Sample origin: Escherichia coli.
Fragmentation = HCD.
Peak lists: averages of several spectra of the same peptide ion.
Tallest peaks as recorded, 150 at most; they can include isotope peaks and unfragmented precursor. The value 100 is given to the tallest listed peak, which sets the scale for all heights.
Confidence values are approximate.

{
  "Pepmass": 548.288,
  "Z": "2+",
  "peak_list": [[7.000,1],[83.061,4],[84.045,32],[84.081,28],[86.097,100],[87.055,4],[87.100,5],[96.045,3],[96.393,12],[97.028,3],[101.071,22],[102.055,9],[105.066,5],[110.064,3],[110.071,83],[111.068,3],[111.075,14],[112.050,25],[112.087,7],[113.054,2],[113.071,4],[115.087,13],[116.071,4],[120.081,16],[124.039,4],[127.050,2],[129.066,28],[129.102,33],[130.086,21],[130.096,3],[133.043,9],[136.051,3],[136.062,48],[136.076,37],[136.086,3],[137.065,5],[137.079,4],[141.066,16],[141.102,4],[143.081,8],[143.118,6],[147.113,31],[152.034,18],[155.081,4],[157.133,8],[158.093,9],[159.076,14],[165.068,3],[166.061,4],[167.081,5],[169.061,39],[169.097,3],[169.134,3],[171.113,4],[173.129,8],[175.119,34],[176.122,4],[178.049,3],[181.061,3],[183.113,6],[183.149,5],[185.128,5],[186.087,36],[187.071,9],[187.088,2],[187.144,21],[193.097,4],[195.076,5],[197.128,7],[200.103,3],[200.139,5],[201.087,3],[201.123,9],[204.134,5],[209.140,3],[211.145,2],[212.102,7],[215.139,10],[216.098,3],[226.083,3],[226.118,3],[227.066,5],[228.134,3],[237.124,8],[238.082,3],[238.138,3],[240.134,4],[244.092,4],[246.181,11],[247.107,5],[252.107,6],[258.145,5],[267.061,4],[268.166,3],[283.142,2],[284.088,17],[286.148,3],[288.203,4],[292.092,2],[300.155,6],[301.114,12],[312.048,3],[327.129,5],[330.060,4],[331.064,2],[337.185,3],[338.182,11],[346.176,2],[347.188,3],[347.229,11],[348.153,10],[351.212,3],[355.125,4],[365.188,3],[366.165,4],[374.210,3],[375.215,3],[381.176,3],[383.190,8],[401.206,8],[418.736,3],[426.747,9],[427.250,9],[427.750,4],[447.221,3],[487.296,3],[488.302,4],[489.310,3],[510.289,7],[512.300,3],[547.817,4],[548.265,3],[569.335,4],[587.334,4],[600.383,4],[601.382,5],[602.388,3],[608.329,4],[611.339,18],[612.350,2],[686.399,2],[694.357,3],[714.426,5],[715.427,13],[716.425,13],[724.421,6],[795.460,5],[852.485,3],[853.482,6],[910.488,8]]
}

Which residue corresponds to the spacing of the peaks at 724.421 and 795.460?
They sit 71.039 apart, and that matches alanine (A) (residue mass 71.037).

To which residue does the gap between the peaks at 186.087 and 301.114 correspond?
Delta = 115.027; match: aspartate (D) (residue mass 115.027).

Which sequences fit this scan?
{"GQDAITYTVK": 0.99}

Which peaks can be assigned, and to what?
[(84.045, "imm(Q-17)"), (84.081, "imm(K-17)"), (86.097, "imm(L/I)"), (87.100, "imm(L/I)+i"), (101.071, "imm(Q)"), (129.102, "y1-18"), (130.086, "y1-17"), (136.076, "imm(Y)"), (137.079, "imm(Y)+i"), (147.113, "y1"), (158.093, "a2"), (169.061, "b2-17"), (186.087, "b2"), (187.088, "b2+i"), (246.181, "y2"), (284.088, "b3-17"), (300.155, "internal DAI"), (301.114, "b3"), (347.229, "y3"), (348.153, "internal TYT-18"), (355.125, "b4-17"), (366.165, "internal TYT"), (401.206, "internal DAIT"), (510.289, "y4"), (611.339, "y5"), (612.350, "y5+i"), (724.421, "y6"), (795.460, "y7"), (910.488, "y8")]

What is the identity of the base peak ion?
The ion imm(L/I) accounts for m/z 86.097: the immonium ion of leucine or isoleucine.

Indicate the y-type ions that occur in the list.
y1, y2, y3, y4, y5, y6, y7 and y8.

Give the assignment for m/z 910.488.
At m/z 910.488 the ion is y8, which denotes the last 8 residues (DAITYTVK), charge 1+.